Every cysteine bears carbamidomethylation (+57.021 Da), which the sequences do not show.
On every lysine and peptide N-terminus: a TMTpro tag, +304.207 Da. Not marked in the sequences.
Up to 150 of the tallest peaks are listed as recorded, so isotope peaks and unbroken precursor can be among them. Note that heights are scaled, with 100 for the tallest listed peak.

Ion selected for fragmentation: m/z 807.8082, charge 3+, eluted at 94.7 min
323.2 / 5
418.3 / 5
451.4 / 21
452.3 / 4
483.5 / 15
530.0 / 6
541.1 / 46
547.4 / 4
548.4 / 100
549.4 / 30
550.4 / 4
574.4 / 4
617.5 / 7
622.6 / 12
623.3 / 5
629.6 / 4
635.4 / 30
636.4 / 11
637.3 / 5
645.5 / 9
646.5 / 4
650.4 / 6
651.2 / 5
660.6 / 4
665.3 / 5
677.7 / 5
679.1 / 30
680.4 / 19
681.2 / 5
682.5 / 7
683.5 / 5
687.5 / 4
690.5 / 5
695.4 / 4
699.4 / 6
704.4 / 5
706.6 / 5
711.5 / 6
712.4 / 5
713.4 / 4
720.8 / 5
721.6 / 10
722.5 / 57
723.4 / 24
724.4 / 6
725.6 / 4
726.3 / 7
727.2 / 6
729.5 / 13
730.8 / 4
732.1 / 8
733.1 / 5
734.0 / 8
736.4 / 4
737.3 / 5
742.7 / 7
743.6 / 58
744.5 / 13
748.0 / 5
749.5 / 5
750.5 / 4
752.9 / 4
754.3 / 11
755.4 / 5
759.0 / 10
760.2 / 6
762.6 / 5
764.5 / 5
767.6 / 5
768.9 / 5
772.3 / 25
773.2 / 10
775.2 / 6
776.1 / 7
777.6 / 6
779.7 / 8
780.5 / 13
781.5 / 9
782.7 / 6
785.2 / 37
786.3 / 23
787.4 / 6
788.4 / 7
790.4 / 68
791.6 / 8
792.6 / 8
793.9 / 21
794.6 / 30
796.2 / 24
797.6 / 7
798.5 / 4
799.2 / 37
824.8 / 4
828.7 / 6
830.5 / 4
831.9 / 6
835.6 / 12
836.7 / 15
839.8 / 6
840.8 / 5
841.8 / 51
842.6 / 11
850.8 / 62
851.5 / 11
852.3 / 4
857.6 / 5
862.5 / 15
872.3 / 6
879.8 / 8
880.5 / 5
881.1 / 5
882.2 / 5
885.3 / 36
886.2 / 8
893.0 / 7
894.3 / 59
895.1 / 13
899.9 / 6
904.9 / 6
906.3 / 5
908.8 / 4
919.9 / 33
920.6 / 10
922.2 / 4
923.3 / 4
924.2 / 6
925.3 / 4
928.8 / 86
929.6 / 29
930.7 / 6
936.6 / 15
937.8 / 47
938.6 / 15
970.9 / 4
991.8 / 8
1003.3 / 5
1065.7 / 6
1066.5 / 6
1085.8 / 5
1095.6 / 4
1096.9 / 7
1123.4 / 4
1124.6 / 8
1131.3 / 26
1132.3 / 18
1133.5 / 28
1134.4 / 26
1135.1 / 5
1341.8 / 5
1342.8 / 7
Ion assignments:
mz,ion
451.4,y1 +K
548.4,y2 +P
635.4,y3 +S
722.5,y4 +S
835.6,y5 +L
936.6,y6 +T
1065.7,y7 +E
1341.8,y9 +YL
483.5,b3 2+ +IKD
541.1,b4 2+ +D
622.6,b5 2+ +Y
679.1,b6 2+ +L
743.6,b7 2+ +E
793.9,b8 2+ +T
894.3,b10 2+ +LS
785.2,b8-H2O 2+
841.8,b9-H2O 2+
885.3,b10-H2O 2+
928.8,b11-H2O 2+
850.8,b9 2+ or b2
937.8,b11 2+ or a3
452.3,y1 M+1
549.4,y2 M+1
636.4,y3 M+1
723.4,y4 M+1
Top hit: IKDDYLETLSSPK (near certain, 99%)
Formula: C91[13C]21H184N18[15N]6O33
Share of listed intensity explained: 44%
Cleavages seen: 10 of 12
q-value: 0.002
Precursor neutral mass: 2420.403 Da
Peptide ends: one end was not made by the enzyme

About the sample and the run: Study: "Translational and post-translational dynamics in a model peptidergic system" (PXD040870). Source organism: Rattus norvegicus. The digesting enzyme was trypsin. Tandem mass spectra were obtained on Orbitrap Fusion Lumos by means of CID fragmentation. Fragment m/z values are accurate only to about 0.5.